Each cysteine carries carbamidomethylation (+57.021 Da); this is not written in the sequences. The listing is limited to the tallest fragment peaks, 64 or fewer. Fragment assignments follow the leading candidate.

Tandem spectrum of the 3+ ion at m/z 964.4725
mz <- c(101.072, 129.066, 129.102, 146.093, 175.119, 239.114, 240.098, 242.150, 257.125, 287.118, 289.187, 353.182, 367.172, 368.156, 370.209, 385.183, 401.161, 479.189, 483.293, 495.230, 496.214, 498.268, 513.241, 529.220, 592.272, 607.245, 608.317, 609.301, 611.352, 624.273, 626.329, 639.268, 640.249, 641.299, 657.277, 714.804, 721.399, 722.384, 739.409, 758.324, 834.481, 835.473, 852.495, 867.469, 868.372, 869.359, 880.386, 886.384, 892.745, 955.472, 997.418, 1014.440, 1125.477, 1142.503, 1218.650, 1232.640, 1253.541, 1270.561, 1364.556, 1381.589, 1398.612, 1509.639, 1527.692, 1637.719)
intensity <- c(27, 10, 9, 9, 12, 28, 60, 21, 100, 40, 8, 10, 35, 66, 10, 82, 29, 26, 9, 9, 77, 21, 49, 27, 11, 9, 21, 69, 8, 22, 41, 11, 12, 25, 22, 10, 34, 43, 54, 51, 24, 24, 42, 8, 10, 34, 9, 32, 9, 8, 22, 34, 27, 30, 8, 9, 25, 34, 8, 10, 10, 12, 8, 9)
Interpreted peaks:
287.118	y2
401.161	y3
529.220	y4
657.277	y5
758.324	y6
886.384	y7
1014.440	y8
1142.503	y9
1270.561	y10
1398.612	y11
257.125	b2
385.183	b3
513.241	b4
626.329	b5
739.409	b6
852.495	b7
640.249	y5-NH3
868.372	y7-H2O
869.359	y7-NH3
997.418	y8-NH3
1125.477	y9-NH3
1253.541	y10-NH3
1381.589	y11-NH3
1509.639	y12-NH3
1637.719	y13-NH3
239.114	b2-H2O
240.098	b2-NH3
367.172	b3-H2O
368.156	b3-NH3
495.230	b4-H2O
496.214	b4-NH3
608.317	b5-H2O
609.301	b5-NH3
721.399	b6-H2O
722.384	b6-NH3
834.481	b7-H2O
835.473	b7-NH3
1218.650	b10-H2O
101.072	a1
242.150	QL internal
370.209	QQL internal
483.293	QQLL internal
498.268	QQQL internal
Match: QQQQLLIQQQQQQQQQQTQQNHM with an M+1 precursor
How sure: high, 90%
Chemical formula: C117H192N42O42S
Monoisotopic mass: 2889.3900 Da
Matched intensity: 86%
Bonds covered: 16 of 22
From protein: Protein lin-7 homolog A (LIN7A, O14910)
Location: 210-232
Neutral mass: 2890.396 Da (M+1 peak)

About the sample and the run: Origin (species): Homo sapiens. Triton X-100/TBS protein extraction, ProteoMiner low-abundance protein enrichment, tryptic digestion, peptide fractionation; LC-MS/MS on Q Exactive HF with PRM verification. Recorded for this sample: material: kidney tissue; method: LC-MS/MS, Q Exactive HF. Precursors were fragmented using HCD.